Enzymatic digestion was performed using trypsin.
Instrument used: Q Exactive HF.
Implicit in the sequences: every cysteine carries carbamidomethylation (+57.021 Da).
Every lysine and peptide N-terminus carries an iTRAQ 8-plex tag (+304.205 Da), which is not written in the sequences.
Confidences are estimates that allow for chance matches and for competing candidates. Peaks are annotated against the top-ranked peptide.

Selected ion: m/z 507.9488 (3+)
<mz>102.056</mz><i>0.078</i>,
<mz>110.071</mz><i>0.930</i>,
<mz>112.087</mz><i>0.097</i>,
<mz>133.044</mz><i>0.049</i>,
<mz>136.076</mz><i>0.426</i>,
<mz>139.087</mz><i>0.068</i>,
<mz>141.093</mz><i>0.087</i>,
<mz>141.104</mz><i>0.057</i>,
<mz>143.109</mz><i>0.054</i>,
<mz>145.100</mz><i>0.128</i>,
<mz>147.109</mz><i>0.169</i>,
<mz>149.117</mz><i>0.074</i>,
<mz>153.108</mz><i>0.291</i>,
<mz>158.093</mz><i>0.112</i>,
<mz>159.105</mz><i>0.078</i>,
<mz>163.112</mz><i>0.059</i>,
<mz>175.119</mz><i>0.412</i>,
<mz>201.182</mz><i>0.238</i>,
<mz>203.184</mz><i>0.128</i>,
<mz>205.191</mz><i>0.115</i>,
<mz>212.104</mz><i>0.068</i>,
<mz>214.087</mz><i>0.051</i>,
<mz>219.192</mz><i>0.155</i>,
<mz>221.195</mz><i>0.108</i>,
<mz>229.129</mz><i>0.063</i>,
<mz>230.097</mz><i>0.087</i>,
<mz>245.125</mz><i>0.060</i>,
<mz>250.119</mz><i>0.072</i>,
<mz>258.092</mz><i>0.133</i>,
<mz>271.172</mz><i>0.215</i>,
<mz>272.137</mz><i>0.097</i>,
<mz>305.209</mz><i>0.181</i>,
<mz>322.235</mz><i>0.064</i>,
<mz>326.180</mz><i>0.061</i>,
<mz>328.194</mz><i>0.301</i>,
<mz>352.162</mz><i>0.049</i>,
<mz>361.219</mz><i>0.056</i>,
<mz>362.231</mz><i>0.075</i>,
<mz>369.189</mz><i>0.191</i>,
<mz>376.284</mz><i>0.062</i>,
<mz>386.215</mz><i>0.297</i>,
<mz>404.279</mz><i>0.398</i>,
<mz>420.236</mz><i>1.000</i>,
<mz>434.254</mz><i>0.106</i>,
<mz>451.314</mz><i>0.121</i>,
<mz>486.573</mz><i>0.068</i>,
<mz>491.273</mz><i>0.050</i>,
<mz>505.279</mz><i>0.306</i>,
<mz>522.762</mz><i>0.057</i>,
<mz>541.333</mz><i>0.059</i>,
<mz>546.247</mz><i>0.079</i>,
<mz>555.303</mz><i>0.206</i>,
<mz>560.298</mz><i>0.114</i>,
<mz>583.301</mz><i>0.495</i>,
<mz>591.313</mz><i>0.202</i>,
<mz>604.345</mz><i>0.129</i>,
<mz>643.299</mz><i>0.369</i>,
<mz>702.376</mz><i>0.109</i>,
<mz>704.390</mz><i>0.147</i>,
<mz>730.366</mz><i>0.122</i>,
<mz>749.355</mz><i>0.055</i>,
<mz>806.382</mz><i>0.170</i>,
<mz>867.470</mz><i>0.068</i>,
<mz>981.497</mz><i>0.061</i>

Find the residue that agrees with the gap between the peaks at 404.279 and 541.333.
They sit 137.054 apart, and that matches histidine (H) (residue mass 137.059).

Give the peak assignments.
102.056 (E immonium), 110.071 (H immonium), 112.087 (R-NH3 immonium), 136.076 (Y immonium), 158.093 (y1-NH3), 175.119 (y1), 245.125 (y2-NH3), 271.172 (b2 2+), 305.209 (whole tag), 328.194 (b3 2+), 361.219 (y3), 376.284 (a1), 404.279 (b1), 541.333 (b2), 591.313 (y5), 704.390 (y6), 981.497 (y8)

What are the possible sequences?
VHNYITEVSR
Confidence: almost certain, 99%
Likely co-fragmented peptide: DYFM[Oxidation]PCPNR, charge 3, m/z 507.24; its peaks: 386.215 (y3), 546.247 (y4), 583.301 (b2), 643.299 (y5), 730.366 (b3)